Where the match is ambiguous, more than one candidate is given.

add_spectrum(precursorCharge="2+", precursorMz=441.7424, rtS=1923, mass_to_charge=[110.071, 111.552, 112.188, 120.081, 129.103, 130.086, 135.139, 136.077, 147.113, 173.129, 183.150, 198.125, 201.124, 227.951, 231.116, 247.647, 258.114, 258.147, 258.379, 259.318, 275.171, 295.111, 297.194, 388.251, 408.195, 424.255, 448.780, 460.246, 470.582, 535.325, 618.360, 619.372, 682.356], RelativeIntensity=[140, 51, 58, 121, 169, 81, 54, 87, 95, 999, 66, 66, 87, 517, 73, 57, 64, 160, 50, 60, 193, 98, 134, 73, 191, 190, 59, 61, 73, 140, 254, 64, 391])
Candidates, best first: {"SLM(+15.99)FLQK": 0.50, "SIM(+15.99)FIQK": 0.50}
Neutral mass: 881.470 Da
Fragment annotation (top candidate): 147.113 y1 | 275.171 y2 | 388.251 y3 | 535.325 y4 | 682.356 y5 | 201.124 b2 | 129.103 y1-H2O | 130.086 y1-NH3 | 258.147 y2-NH3 | 618.360 y5-CH4SO | 173.129 a2 | 295.111 M(+15.99)F internal | 408.195 LM(+15.99)F internal | 120.081 imm F

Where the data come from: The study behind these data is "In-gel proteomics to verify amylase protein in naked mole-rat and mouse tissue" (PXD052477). Organisms in this study: Mus musculus and Heterocephalus glaber. Sample conditions: extract: in-gel tryptic digest. Proteolysis: trypsin. Spectra from Orbitrap Exploris 480, fragmentation method HCD.